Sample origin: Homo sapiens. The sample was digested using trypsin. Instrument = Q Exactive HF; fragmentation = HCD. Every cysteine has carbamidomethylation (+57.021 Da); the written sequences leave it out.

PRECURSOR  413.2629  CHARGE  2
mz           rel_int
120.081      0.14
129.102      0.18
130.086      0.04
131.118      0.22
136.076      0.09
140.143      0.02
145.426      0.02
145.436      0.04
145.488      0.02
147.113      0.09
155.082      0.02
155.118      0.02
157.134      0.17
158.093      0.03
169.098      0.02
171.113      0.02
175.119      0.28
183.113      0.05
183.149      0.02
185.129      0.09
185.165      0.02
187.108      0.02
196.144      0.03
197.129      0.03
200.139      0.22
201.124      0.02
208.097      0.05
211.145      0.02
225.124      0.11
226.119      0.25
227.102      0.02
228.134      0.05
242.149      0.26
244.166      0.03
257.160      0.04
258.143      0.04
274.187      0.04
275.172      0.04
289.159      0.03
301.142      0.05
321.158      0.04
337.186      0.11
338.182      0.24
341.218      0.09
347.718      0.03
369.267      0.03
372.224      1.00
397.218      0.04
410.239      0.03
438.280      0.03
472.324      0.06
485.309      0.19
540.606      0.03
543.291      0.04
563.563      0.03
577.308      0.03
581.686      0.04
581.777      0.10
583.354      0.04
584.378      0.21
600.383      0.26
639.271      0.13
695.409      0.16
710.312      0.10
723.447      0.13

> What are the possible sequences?
1) LQVLPQK: 99%

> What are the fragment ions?
y1-H2O at 129.10 | y1-NH3 at 130.09 | y1 at 147.11 | b2-NH3 at 225.12 | b2 at 242.15 | y2-H2O at 257.16 | y2-NH3 at 258.14 | y2 at 275.17 | b3 at 341.22 | y3 at 372.22 | y4 at 485.31 | y5 at 584.38 | y6-NH3 at 695.41

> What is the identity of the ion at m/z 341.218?
m/z 341.218 = b3; the first 3 residues (LQV), charge 1+.

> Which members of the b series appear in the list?
b2 and b3.

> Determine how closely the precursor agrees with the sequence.
The calculated m/z comes out at 413.2633, for an error of -0.9 ppm.

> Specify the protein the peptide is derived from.
A-kinase anchor protein 9 (AKAP9, Q99996), residues 3526 to 3532.